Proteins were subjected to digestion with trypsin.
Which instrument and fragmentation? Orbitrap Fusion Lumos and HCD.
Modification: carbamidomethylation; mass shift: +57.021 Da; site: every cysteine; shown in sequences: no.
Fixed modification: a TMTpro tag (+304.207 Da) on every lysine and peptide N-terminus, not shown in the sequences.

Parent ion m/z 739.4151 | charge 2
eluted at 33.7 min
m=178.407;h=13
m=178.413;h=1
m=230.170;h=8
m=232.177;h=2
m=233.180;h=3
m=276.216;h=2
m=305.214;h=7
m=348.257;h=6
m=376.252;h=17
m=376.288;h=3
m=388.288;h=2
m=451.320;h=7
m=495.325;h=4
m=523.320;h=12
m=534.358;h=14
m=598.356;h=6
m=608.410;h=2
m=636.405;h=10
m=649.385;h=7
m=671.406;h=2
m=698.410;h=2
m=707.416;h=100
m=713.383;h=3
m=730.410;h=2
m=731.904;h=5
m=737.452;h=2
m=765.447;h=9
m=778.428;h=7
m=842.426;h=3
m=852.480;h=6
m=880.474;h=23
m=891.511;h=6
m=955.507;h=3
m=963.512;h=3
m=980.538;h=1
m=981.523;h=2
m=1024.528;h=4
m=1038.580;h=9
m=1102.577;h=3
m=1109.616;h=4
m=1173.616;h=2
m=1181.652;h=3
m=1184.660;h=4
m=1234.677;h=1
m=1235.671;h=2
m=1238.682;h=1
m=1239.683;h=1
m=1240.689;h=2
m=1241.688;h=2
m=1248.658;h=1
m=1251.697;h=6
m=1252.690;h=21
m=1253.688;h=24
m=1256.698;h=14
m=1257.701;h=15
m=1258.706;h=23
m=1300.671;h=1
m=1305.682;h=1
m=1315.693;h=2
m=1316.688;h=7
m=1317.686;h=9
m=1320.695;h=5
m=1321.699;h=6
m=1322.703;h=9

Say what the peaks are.
451.320 = y1 | 598.356 = y2 | 713.383 = y3 | 842.426 = y4 | 955.507 = y5 | 1102.577 = y6 | 376.252 = b1 | 523.320 = b2 | 636.405 = b3 | 765.447 = b4 | 880.474 = b5 | 534.358 = y2-CH4SO | 649.385 = y3-CH4SO | 778.428 = y4-CH4SO | 891.511 = y5-CH4SO | 1038.580 = y6-CH4SO | 963.512 = b6-CH4SO | 348.257 = a1 | 495.325 = a2 | 608.410 = a3 | 737.452 = a4 | 852.480 = a5 | 707.416 = precursor-CH4SO^2 | 730.410 = precursor-H2O^2 | 305.214 = whole tag

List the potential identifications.
* AFLEDM[Oxidation]K (99%)

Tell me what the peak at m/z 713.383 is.
You are looking at y3 at m/z 713.383, which corresponds to the last 3 residues (DMK), charge 1+.

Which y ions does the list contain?
y1, y2, y3, y4, y5 and y6.